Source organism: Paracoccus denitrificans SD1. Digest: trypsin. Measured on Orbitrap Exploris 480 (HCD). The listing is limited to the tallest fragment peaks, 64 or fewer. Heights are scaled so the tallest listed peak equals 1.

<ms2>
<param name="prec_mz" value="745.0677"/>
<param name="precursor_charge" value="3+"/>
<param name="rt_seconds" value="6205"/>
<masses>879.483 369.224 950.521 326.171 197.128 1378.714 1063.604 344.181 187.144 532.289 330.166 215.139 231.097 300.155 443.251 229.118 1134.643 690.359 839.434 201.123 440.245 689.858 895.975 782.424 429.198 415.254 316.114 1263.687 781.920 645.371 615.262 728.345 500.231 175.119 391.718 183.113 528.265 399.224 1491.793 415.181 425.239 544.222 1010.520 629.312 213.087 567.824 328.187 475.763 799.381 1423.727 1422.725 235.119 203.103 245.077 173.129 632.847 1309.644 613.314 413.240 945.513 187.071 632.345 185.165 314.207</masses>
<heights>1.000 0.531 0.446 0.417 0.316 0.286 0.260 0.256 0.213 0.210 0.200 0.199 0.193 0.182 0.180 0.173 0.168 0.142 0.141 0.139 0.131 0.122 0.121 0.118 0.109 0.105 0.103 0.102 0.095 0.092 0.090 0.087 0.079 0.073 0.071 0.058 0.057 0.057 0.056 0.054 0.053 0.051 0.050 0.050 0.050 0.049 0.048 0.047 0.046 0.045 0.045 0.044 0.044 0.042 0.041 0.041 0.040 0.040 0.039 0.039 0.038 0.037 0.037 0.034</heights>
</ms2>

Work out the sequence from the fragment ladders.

Charge 3+ and m/z 745.0677 put the neutral mass of the precursor at 2232.181 Da.

For the y series, read from the C-terminus and start from water plus a proton (19.018):
y1 175.119: +156.101 = R
y3 369.224: +194.105 = maybe P + P
y4 532.289: +163.065 = Y
y5 645.371: +113.082 = L/I
y6 782.424: +137.053 = H
y7 879.483: +97.059 = P
y8 950.521: +71.038 = A
y9 1063.604: +113.083 = L/I
y10 1134.643: +71.039 = A
y11 1263.687: +129.044 = E
y12 1378.714: +115.027 = D
y13 1491.793: +113.079 = L/I
The whole peptide (MH+) lies 741.40 above the last y ion, matching an unread stretch

b-ion ladder, read starting at the N-terminus, from a single proton (1.007):
b2 215.139: +214.132 = a gap that could be L/I + T
b3 344.181: +129.042 = E
b4 443.251: +99.070 = V

Between the cleavages of b 443.251 and y 1491.793, by the precursor mass: 299.15 = a gap that could be L/I + W

Sequence with mass gaps: [214.132 Da]EV[299.15 Da]LDEALAPHLY[194.105 Da]R. Mass does not tell L from I, so L stands for either.

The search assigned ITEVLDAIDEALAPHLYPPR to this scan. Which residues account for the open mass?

The gap of 214.132 is IT, calculated 214.132.
The gap of 299.15 is LDA, calculated 299.148.
The gap of 194.105 is PP, calculated 194.106.
Calculated mass 2232.179 Da; observed 2232.181 Da.

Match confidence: 99%
Assigned peaks: {"879.483": "y7", "369.224": "y3", "950.521": "y8", "326.171": "b3-18", "197.128": "b2-18", "1378.714": "y12", "1063.604": "y9", "344.181": "b3", "187.144": "a2", "532.289": "y4", "330.166": "internal TEV", "215.139": "b2", "231.097": "internal TE", "300.155": "internal LDA", "443.251": "b4", "229.118": "internal EV", "1134.643": "y10", "690.359": "y12^2 M+1", "839.434": "y15^2", "201.123": "internal EV-28", "440.245": "y7^2", "689.858": "y12^2", "895.975": "y16^2", "782.424": "y6", "429.198": "internal AIDE", "415.254": "a4", "316.114": "internal DEA", "1263.687": "y11", "781.920": "y14^2", "645.371": "y5", "175.119": "y1", "391.718": "y6^2", "399.224": "internal VLDA", "1491.793": "y13", "415.181": "internal DAID", "425.239": "b4-18", "213.087": "internal TE-18", "567.824": "y10^2", "328.187": "internal VLD", "475.763": "y8^2", "235.119": "internal PH", "203.103": "internal TE-28", "245.077": "internal DE", "632.847": "y11^2 M+1", "413.240": "internal LDAI", "945.513": "y17^2", "187.071": "internal DA", "632.345": "y11^2"}